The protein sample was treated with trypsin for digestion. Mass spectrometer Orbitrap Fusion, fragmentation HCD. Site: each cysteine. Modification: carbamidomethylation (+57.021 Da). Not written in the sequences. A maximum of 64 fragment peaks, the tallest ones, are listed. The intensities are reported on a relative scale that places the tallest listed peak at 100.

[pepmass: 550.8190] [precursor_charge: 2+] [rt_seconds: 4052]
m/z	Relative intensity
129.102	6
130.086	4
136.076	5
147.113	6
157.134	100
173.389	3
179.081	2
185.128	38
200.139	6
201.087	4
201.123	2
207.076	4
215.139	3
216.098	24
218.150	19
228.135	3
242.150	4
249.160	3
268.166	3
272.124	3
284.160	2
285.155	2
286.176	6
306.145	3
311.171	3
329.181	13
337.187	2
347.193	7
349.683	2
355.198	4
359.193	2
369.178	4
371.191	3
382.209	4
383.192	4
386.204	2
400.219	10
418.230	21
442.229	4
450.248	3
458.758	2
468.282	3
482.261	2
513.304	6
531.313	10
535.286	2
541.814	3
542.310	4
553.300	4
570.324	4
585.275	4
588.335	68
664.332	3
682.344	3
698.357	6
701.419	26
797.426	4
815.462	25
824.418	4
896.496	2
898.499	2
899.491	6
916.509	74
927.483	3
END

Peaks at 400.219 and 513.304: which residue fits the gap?
Here the gap is 113.085, a match for leucine or isoleucine (L/I) with its residue mass of 113.084.

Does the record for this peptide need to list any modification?
No.

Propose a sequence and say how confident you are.
AITNLGLAEAK - almost certain, 99%

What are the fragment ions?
{"y1": 147.11, "y2": 218.15, "y3": 347.19, "y4": 418.23, "y5": 531.31, "y6": 588.34, "y7": 701.42, "y8": 815.46, "y9": 916.51, "y9^2+": 458.76, "b2": 185.13, "b3": 286.18, "b4": 400.22, "b5": 513.30, "b6": 570.32, "y1-H2O": 129.10, "y1-NH3": 130.09, "y2-H2O": 200.14, "y2-NH3": 201.12, "y3-H2O": 329.18, "y9-H2O": 898.50, "y9-NH3": 899.49, "y9-NH3^2+": 450.25, "b3-H2O": 268.17, "b4-H2O": 382.21, "b4-NH3": 383.19, "b6-NH3": 553.30, "a2": 157.13, "prec-H2O^2+": 541.81, "prec-NH3^2+": 542.31, "int AE": 201.09, "int IT": 215.14, "int TN": 216.10, "int NL": 228.14, "int GLA": 242.15, "int AEA": 272.12, "int NLG": 285.16, "int GLAE": 371.19, "int TNLG": 386.20}

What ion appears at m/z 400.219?
The peak at m/z 400.219 is b4: the first 4 residues (AITN), charge 1+.